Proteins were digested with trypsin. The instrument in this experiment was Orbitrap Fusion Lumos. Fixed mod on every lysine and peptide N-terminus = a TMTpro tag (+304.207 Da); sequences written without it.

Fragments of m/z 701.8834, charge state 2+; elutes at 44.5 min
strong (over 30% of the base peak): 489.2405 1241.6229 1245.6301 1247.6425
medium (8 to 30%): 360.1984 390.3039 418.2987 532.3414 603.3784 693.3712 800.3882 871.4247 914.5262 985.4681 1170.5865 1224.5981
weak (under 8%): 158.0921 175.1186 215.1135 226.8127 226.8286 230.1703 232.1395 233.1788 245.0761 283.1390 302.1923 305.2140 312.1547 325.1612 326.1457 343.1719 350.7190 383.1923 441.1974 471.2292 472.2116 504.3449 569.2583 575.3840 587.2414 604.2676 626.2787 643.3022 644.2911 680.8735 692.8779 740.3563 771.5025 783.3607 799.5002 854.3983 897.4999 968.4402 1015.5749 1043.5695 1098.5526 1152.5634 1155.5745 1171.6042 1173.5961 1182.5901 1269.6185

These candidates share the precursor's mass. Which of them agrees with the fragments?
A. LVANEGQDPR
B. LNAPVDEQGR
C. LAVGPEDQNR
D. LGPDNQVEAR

Option B. Matched b and y ions by option: 3 for A, 14 for B, 3 for C and 3 for D.

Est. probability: 0.99
Peak identities:
175.1186 → y(1)
232.1395 → y(2)
360.1984 → y(3)
489.2405 → y(4)
604.2676 → y(5)
800.3882 → y(7)
871.4247 → y(8)
985.4681 → y(9)
418.2987 → b(1)
532.3414 → b(2)
603.3784 → b(3)
799.5002 → b(5)
914.5262 → b(6)
1043.5695 → b(7)
158.0921 → y(1)-NH3
215.1135 → y(2)-NH3
343.1719 → y(3)-NH3
471.2292 → y(4)-H2O
472.2116 → y(4)-NH3
587.2414 → y(5)-NH3
783.3607 → y(7)-NH3
854.3983 → y(8)-NH3
968.4402 → y(9)-NH3
897.4999 → b(6)-NH3
390.3039 → a(1)
504.3449 → a(2)
575.3840 → a(3)
771.5025 → a(5)
1015.5749 → a(7)
692.8779 → precursor-H2O²⁺
693.3712 → precursor-NH3²⁺
245.0761 → DE internal
283.1390 → NAP internal
312.1547 → PVD internal
383.1923 → APVD internal
441.1974 → PVDE internal
569.2583 → PVDEQ internal
626.2787 → PVDEQG internal
305.2140 → intact tag